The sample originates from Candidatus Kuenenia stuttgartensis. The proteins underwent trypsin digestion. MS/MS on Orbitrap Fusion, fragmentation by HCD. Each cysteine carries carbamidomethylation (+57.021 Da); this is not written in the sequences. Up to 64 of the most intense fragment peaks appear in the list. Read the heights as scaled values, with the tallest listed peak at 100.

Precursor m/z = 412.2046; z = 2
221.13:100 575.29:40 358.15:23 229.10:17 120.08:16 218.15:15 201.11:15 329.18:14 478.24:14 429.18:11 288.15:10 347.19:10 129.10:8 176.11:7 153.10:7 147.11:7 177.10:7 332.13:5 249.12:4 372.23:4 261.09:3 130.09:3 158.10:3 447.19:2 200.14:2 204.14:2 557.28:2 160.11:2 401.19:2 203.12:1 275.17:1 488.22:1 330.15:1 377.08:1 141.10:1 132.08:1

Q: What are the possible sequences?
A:
1) TFPMEAK (99%)

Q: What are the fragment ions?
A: 221.13 -> a2; 575.29 -> y5; 358.15 -> int(PME); 229.10 -> int(PM); 120.08 -> Imm-F; 218.15 -> y2; 201.11 -> int(PM-CO); 329.18 -> y3-H2O; 478.24 -> y4; 429.18 -> int(PMEA); 288.15 -> y5++; 347.19 -> y3; 129.10 -> y1-H2O; 147.11 -> y1; 332.13 -> int(MEA); 249.12 -> b2; 261.09 -> int(ME); 130.09 -> y1-NH3; 200.14 -> y2-H2O; 557.28 -> y5-H2O

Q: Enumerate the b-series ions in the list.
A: b2.